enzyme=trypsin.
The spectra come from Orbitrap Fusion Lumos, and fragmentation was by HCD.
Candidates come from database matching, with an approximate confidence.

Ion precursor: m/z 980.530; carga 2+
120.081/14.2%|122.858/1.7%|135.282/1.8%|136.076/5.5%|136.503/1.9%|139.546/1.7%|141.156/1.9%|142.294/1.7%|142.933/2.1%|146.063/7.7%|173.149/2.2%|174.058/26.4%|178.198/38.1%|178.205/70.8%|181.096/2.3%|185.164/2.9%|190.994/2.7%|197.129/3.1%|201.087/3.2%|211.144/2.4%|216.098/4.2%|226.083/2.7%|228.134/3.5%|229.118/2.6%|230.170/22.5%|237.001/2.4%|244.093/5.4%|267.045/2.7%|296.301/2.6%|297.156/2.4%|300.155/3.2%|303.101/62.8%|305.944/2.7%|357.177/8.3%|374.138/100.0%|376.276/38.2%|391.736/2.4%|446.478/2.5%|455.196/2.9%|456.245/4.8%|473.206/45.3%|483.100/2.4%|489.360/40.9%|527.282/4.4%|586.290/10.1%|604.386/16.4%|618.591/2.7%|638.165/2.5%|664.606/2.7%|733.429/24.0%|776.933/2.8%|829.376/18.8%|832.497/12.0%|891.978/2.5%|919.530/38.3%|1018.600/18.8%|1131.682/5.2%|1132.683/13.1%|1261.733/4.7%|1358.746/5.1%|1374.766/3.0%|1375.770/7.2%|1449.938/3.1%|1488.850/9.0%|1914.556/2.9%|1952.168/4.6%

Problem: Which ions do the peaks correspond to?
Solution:
m/z 146.06: a1
m/z 174.06: b1
m/z 201.09: internal-EA
m/z 216.10: internal-NE-CO
m/z 226.08: internal-NE-H2O
m/z 228.13: internal-LN
m/z 229.12: internal-VE
m/z 230.17: cleaved tag
m/z 244.09: internal-NE
m/z 300.16: internal-EAV
m/z 303.10: b2
m/z 357.18: internal-LNE
m/z 374.14: b3
m/z 376.28: y1
m/z 455.20: b4-H2O
m/z 456.25: internal-VLNE
m/z 473.21: b4
m/z 489.36: y2
m/z 586.29: b5
m/z 604.39: y3
m/z 733.43: y4
m/z 829.38: b7
m/z 832.50: y5
m/z 919.53: y6
m/z 1018.60: y7
m/z 1131.68: y8
m/z 1374.77: y10

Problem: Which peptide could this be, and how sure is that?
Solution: [+42.0106]-MEAVLNELVSVEDLK[+229.1629] [very strong, 99%]

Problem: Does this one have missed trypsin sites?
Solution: Count: 0.